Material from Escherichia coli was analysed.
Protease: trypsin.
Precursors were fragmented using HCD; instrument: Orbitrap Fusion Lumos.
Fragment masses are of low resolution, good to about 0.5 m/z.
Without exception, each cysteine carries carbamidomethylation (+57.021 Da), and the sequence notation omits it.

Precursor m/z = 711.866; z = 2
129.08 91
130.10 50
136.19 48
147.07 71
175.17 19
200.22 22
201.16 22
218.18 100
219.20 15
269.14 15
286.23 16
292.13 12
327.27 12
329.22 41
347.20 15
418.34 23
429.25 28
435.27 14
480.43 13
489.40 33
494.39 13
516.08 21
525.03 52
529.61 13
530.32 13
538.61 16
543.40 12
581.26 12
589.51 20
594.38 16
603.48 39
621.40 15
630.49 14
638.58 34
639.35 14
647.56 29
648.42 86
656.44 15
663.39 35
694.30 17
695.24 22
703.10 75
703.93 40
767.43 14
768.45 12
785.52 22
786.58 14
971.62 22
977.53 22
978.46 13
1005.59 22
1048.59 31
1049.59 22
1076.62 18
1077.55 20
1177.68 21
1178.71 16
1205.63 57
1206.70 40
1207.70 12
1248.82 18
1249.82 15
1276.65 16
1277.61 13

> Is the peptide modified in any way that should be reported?
No, none.

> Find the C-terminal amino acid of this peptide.
K, that is, lysine.

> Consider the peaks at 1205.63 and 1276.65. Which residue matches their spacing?
Gap: 71.02 | Match: alanine (A) | Residue mass: 71.04

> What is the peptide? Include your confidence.
EREKLEGYAEAK
Assignment confidence: high
Competing matches: n/a

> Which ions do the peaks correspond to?
129.08 y1-18 | 136.19 imm(Y) | 147.07 y1 | 200.22 y2-18 | 218.18 y2 | 269.14 b2-17 | 286.23 b2 | 329.22 y3-18 | 347.20 y3 | 418.34 y4 | 543.40 b4 | 581.26 y5 | 603.48 b10^2 | 621.40 y6-17 | 647.56 y11^2 | 656.44 b5 | 703.10 parent-18^2 | 767.43 y7 | 785.52 b6 | 786.58 b6 M+1 | 1005.59 b8 | 1076.62 b9 | 1177.68 a10 | 1205.63 b10 | 1206.70 b10 M+1 | 1276.65 b11 | 1277.61 b11 M+1

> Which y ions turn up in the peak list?
y1, y2, y3, y4, y5, y7 and y11.

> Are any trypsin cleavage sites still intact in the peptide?
Yes, 2: after R2 and K4.

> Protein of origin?
Valine--tRNA ligase (valS, Q8XCB3), residues 927 to 938.

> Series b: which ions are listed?
b2, b4, b5, b6, b8, b9, b10 and b11.